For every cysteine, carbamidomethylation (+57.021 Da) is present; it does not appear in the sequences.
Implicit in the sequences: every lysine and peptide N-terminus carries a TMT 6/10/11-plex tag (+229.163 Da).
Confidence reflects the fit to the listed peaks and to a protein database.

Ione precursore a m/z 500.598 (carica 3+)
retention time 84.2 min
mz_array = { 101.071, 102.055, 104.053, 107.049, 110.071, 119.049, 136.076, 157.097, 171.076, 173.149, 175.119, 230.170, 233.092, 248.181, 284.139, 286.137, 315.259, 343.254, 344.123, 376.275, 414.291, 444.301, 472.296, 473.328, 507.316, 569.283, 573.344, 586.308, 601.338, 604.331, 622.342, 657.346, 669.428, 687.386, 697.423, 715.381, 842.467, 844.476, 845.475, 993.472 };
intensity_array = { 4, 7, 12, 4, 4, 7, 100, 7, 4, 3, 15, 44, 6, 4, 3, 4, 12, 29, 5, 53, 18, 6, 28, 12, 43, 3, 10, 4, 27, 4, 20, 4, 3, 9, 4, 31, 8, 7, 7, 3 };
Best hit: LEENYDMK
Conf.: very strong
Mods: only the fixed ones | Matched intensity: 76% | Bonds covered: 7 of 7 | Neutral mass: 1498.772 Da | Order not shown by the fragments: none
Assignments:
102.055 → immonium E
104.053 → immonium M
136.076 → immonium Y
230.170 → intact tag
315.259 → a1
343.254 → b1
376.275 → y1
444.301 → a2
472.296 → b2
507.316 → y2
573.344 → a3
601.338 → b3
604.331 → y3-H2O
622.342 → y3
687.386 → a4
715.381 → b4
993.472 → b6

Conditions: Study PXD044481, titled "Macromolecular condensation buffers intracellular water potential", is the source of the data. Species: Mus musculus. Conditions of this sample: material: primary lung fibroblasts; tmt channels: control, hypoosmotic, hyperosmotic, low temperature, high temperature (duplicates) mixed in one run. The sample was digested using trypsin. How were the spectra acquired? On Q Exactive, using HCD.